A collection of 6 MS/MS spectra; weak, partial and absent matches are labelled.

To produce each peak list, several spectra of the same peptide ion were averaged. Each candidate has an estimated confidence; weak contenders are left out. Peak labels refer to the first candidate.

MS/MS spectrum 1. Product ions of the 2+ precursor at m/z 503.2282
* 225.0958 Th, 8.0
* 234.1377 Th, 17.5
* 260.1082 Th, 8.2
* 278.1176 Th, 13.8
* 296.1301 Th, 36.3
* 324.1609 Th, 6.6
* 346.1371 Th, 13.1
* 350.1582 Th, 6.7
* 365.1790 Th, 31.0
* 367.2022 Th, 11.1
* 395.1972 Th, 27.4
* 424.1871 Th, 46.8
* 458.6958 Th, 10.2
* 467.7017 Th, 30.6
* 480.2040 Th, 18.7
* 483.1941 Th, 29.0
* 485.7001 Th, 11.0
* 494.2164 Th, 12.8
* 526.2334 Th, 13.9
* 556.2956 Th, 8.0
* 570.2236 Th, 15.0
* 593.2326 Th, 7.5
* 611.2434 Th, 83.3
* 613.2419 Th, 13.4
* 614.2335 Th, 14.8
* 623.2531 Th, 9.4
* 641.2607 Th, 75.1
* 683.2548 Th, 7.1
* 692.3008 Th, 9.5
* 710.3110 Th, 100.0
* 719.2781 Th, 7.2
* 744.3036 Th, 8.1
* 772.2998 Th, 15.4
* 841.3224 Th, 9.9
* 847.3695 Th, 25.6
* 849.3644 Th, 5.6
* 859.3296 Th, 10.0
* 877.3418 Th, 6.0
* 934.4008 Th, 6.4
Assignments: {"234.1377": "y2", "365.1790": "y3", "480.2040": "y4", "611.2434": "y5", "710.3110": "y6", "847.3695": "y7", "424.1871": "y7(2+)", "934.4008": "y8", "467.7017": "y8(2+)", "296.1301": "b3", "395.1972": "b4", "526.2334": "b5", "641.2607": "b6", "772.2998": "b7", "859.3296": "b8", "593.2326": "y5-H2O", "692.3008": "y6-H2O", "458.6958": "y8-H2O(2+)", "278.1176": "b3-H2O", "623.2531": "b6-H2O", "841.3224": "b8-H2O", "367.2022": "a4", "744.3036": "a7", "494.2164": "precursor-H2O(2+)", "225.0958": "internal-SH", "324.1609": "internal-SHV", "346.1371": "internal-VMD", "483.1941": "internal-HVMD"}
Proposed sequence: ASHVMDMSK
Chance of being right: 0.99
Matched intensity: 87%; Bond coverage: 8 of 8

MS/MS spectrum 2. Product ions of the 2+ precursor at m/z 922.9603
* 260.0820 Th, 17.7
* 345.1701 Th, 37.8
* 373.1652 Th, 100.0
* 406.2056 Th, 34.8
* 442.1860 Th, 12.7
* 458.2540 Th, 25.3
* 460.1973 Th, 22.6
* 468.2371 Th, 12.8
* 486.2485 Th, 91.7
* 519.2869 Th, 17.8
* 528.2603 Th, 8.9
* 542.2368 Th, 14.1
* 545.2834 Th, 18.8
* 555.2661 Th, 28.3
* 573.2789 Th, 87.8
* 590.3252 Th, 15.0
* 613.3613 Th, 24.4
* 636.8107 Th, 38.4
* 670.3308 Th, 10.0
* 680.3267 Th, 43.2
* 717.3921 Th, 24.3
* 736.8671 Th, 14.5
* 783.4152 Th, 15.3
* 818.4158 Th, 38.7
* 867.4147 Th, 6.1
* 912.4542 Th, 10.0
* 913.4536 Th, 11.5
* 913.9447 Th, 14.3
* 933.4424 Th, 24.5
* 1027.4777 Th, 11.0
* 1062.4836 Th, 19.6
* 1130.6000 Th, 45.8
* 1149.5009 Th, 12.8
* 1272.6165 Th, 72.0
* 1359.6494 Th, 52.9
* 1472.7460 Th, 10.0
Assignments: {"406.2056": "y3", "519.2869": "y4", "590.3252": "y5", "818.4158": "y7", "933.4424": "y8", "1062.4836": "y9", "1272.6165": "y11", "636.8107": "y11(2+)", "1359.6494": "y12", "680.3267": "y12(2+)", "736.8671": "y13(2+)", "260.0820": "b3", "373.1652": "b4", "486.2485": "b5", "573.2789": "b6", "670.3308": "b7", "783.4152": "b8", "912.4542": "b9", "1027.4777": "b10", "468.2371": "b5-H2O", "555.2661": "b6-H2O", "345.1701": "a4", "458.2540": "a5", "545.2834": "a6", "913.9447": "precursor-H2O(2+)", "913.4536": "b9 iso1"}
Proposed sequence: DSGLISPIEDPMAIMQK
Chance of being right: 0.99
Matched intensity: 83%; Bond coverage: 11 of 16

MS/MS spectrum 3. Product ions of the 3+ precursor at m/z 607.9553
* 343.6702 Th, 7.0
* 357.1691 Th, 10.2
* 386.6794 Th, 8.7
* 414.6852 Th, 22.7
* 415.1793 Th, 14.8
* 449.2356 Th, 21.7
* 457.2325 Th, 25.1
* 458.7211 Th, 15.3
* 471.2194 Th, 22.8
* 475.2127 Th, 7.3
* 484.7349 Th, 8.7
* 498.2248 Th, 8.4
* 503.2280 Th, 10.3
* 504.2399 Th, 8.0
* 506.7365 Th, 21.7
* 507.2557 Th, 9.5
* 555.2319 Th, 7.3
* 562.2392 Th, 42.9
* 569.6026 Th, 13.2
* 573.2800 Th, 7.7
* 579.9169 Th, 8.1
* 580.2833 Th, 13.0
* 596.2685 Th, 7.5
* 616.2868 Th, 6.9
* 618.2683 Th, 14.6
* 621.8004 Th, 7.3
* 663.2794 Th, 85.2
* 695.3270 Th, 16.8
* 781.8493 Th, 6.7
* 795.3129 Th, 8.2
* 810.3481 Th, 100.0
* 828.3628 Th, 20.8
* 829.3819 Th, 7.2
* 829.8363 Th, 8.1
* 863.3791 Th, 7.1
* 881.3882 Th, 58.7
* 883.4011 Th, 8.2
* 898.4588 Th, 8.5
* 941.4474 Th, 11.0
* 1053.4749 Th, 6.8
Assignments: {"562.2392": "y4", "663.2794": "y5", "810.3481": "y6", "881.3882": "y7", "828.3628": "b7", "414.6852": "b7(2+)", "941.4474": "b8", "471.2194": "b8(2+)", "506.7365": "b9(2+)", "580.2833": "b10(2+)", "695.3270": "b12(2+)", "415.1793": "y3-H2O", "863.3791": "y7-H2O", "498.2248": "b9-NH3(2+)", "621.8004": "b11-H2O(2+)"}
Proposed sequence: [+42.0106]-DPHHNKGLAFTEEER
Chance of being right: 0.60
Lower-ranked matches: DPHHNK[+42.0106]GLAFTEEER [0.30]
The site of the modification is ambiguous.

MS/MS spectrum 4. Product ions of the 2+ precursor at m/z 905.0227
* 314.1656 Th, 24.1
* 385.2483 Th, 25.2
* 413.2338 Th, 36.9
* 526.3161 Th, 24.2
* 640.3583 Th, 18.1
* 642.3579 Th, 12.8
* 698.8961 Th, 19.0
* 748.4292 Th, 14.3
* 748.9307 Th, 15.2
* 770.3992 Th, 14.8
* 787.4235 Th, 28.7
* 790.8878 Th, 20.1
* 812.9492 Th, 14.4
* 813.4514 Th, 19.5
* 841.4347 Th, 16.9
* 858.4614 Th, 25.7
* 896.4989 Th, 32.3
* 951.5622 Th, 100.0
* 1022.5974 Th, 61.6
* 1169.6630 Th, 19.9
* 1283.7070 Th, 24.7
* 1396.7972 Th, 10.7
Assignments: {"385.2483": "y3", "951.5622": "y8", "1022.5974": "y9", "1169.6630": "y10", "1283.7070": "y11", "642.3579": "y11(2+)", "1396.7972": "y12", "698.8961": "y12(2+)", "748.4292": "y13(2+)", "812.9492": "y14(2+)", "314.1656": "b3", "413.2338": "b4", "526.3161": "b5", "640.3583": "b6", "787.4235": "b7", "858.4614": "b8", "770.3992": "b7-NH3", "841.4347": "b8-NH3", "896.4989": "precursor-NH3(2+)", "748.9307": "y13(2+) iso1", "813.4514": "y14(2+) iso1"}
Proposed sequence: ALEVLNFAPLNNKPIR
Chance of being right: 0.99
Matched intensity: 97%; Bond coverage: 8 of 15

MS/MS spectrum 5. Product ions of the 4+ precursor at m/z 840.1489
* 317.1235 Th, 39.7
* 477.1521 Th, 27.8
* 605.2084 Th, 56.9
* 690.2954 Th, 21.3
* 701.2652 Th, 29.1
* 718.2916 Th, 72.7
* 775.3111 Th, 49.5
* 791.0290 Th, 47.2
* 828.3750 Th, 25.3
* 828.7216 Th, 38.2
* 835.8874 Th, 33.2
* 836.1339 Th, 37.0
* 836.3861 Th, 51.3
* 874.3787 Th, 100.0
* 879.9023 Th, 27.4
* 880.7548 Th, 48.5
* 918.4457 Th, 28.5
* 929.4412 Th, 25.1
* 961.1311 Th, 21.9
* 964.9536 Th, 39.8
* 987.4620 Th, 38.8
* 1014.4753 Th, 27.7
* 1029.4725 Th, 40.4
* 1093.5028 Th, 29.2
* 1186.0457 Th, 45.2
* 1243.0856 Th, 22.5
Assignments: {"828.3750": "y6", "879.9023": "y15(2+)", "929.4412": "y16(2+)", "964.9536": "y17(2+)", "1029.4725": "y18(2+)", "1093.5028": "y19(2+)", "1186.0457": "y21(2+)", "791.0290": "y21(3+)", "828.7216": "y22(3+)", "880.7548": "y24(3+)", "918.4457": "y25(3+)", "961.1311": "y26(3+)", "1014.4753": "y27(3+)", "317.1235": "b3", "477.1521": "b4", "605.2084": "b5", "718.2916": "b6", "775.3111": "b7", "874.3787": "b8", "987.4620": "b9", "701.2652": "b6-NH3", "690.2954": "a6", "835.8874": "precursor-NH3(4+)", "836.1339": "precursor-NH3(4+) iso1", "836.3861": "precursor-NH3(4+) iso2"}
Proposed sequence: C[+57.0215]GVC[+57.0215]QIGVIGQQEAVEHAQATGHVNFQEYK
Chance of being right: 0.90
Matched intensity: 98%; Bond coverage: 13 of 29

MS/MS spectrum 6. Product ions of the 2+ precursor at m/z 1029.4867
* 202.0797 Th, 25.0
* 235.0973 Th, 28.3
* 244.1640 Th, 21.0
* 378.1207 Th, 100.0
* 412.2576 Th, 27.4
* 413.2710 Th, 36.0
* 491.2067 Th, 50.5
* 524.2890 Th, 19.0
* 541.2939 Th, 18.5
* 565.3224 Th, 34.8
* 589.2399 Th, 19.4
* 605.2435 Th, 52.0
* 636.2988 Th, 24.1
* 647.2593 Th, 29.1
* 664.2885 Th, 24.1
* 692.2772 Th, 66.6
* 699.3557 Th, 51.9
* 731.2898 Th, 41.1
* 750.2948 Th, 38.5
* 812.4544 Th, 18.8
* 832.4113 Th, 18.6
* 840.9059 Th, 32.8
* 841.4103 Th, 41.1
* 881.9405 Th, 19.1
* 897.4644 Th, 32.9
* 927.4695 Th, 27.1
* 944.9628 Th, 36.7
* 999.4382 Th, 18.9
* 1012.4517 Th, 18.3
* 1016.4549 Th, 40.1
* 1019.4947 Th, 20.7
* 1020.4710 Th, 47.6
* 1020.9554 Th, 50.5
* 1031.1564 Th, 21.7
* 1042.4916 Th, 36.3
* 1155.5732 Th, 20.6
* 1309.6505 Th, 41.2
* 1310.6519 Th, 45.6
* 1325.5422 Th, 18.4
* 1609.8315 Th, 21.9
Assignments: {"244.1640": "y2", "412.2576": "y4", "541.2939": "y5", "699.3557": "y7", "812.4544": "y8", "927.4695": "y9", "1042.4916": "y10", "1155.5732": "y11", "1309.6505": "y13", "840.9059": "y17(2+)", "378.1207": "b3", "491.2067": "b4", "605.2435": "b5", "692.2772": "b6", "1016.4549": "b10", "832.4113": "y17-NH3(2+)", "731.2898": "b7-H2O", "999.4382": "b10-NH3", "664.2885": "a6", "1020.4710": "precursor-H2O(2+)", "1020.9554": "precursor-NH3(2+)", "202.0797": "internal-NS", "841.4103": "y17(2+) iso1", "1310.6519": "y13 iso1"}
Proposed sequence: DFDLNSGPGLDDLGTEPAPK
Chance of being right: 0.99
Matched intensity: 69%; Bond coverage: 13 of 19

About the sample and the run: The analysed material came from Zea mays. These are CID spectra.